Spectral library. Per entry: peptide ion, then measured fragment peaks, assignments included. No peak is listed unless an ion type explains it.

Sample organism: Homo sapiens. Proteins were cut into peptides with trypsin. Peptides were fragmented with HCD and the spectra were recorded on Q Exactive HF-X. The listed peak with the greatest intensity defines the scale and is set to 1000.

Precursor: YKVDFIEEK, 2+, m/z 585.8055
Peak: 84.045, Intensity: 48 = imm. E-H2O
Peak: 84.081, Intensity: 253 = imm. K-NH3
Peak: 86.097, Intensity: 418 = imm. L/I
Peak: 102.055, Intensity: 89 = imm. E
Peak: 120.081, Intensity: 84 = imm. F
Peak: 129.102, Intensity: 1000 = y1-H2O
Peak: 130.087, Intensity: 60 = y1-NH3
Peak: 136.076, Intensity: 179 = imm. Y
Peak: 147.112, Intensity: 123 = y1
Peak: 258.144, Intensity: 70 = y2-H2O
Peak: 276.154, Intensity: 68 = y2
Peak: 292.164, Intensity: 84 = b2
Peak: 387.186, Intensity: 38 = y3-H2O
Peak: 391.233, Intensity: 37 = b3
Peak: 405.200, Intensity: 37 = y3
Peak: 504.273, Intensity: 69 = y8 2+
Peak: 665.350, Intensity: 49 = y5
Peak: 780.377, Intensity: 86 = y6
Peak: 879.444, Intensity: 202 = y7
Probability correct: 0.99

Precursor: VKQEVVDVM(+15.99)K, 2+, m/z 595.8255
Peak: 84.081, Intensity: 195 = imm. K-NH3
Peak: 101.071, Intensity: 52 = imm. Q
Peak: 129.102, Intensity: 1000 = y1-H2O
Peak: 130.086, Intensity: 71 = y1-NH3
Peak: 147.112, Intensity: 132 = y1
Peak: 228.171, Intensity: 128 = b2
Peak: 294.146, Intensity: 54 = y2
Peak: 356.227, Intensity: 61 = b3
Peak: 393.212, Intensity: 52 = y3
Peak: 508.245, Intensity: 47 = y4
Peak: 546.294, Intensity: 85 = y9 2+
Peak: 607.307, Intensity: 43 = y5
Peak: 706.370, Intensity: 34 = y6
Peak: 835.417, Intensity: 56 = y7
Peak: 963.482, Intensity: 85 = y8
Probability correct: 0.99